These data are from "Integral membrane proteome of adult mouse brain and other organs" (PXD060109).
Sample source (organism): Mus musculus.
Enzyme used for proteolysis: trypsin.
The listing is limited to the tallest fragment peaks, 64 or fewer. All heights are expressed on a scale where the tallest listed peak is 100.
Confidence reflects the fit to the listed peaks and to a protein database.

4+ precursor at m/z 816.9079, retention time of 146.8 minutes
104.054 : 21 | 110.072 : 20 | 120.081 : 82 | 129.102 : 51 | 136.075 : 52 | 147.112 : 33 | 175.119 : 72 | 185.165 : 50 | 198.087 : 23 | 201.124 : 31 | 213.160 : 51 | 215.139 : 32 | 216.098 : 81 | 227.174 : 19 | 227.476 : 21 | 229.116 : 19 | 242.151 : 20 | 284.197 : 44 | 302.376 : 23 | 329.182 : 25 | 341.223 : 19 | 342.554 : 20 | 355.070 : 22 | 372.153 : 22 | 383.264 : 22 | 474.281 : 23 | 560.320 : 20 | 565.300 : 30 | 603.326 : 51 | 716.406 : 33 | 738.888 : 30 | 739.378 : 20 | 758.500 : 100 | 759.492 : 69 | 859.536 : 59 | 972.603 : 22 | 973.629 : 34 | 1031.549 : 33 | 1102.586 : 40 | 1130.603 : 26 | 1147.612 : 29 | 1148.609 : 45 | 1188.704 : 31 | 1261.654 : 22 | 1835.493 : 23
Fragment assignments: y1 +R at 175.119; y3 +WI at 474.281; y4 +E at 603.326; y5 +L at 716.406; y8 +SDL at 1031.549; y9 +A at 1102.586; b2 +VL at 213.160; b3 +A at 284.197; b4 +V at 383.264; a2 at 185.165; internal NQE at 372.153; Imm-M at 104.054; Imm-Y at 136.075
Candidate: VLAVNQENEQLM[Oxidation]EDYEKLASDLLEWIR (very likely)
Modifications: oxidation on M12
Chemical formula: C143H226N36O49S
Monoisotopic mass: 3263.6020 Da
Precursor error: +0.1 ppm
Cleavages seen: 9 of 26
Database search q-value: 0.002
Precursor neutral mass: 3263.602 Da
Stretches of unproven order: V1-L2, N5-L18, S20-L22, W25-I26